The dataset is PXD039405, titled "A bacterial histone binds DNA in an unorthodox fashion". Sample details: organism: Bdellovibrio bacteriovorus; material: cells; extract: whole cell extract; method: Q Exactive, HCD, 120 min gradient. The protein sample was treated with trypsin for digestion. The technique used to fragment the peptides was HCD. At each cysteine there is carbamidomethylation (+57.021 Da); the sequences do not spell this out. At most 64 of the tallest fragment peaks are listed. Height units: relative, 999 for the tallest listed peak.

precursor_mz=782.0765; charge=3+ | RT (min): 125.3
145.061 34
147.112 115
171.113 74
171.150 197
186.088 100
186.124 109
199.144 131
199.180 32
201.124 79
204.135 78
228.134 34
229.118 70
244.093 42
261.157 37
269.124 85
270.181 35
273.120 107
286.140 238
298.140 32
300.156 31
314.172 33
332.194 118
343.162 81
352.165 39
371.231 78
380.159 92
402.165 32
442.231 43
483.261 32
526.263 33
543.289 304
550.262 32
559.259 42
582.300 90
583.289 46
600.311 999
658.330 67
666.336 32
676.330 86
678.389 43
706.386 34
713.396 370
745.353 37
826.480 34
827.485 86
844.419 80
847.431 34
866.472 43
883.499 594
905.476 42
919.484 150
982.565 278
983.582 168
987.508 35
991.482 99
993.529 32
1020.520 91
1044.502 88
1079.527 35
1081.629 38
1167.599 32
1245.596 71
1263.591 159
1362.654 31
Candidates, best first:
1. VVDGASFSVESGQVVGLLGPNGAGK (confidence 0.99)
Modified residues: none
Share of listed intensity explained: 73%
Observed mass: 2343.208 Da
Peak assignments: 145.061 [internal SG] | 147.112 [y1+] | 171.113 [internal GL] | 171.150 [a2+] | 186.088 [internal GQ] | 186.124 [y2-H2O+] | 199.144 [b2+] | 201.124 [internal VE-CO] | 204.135 [y2+] | 228.134 [internal QV] | 229.118 [internal VE] | 244.093 [internal DGA] | 269.124 [internal GPN] | 270.181 [internal VGL] | 273.120 [internal SGQ] | 314.172 [b3+] | 332.194 [y4+] | 343.162 [internal VDGA] | 402.165 [internal ESGQ] | 442.231 [b5+] | 526.263 [y6-NH3+] | 543.289 [y6+] | 583.289 [y7-NH3+] | 600.311 [y7+] | 676.330 [b7+] | 713.396 [y8+] | 745.353 [b8-H2O+] | 826.480 [y9+] | 844.419 [b9-H2O+] | 866.472 [y10-NH3+] | 883.499 [y10+] | 982.565 [y11+] | 987.508 [y21++] | 991.482 [b10+] | 1081.629 [y12+] | 1263.591 [b13+] | 1362.654 [b14+]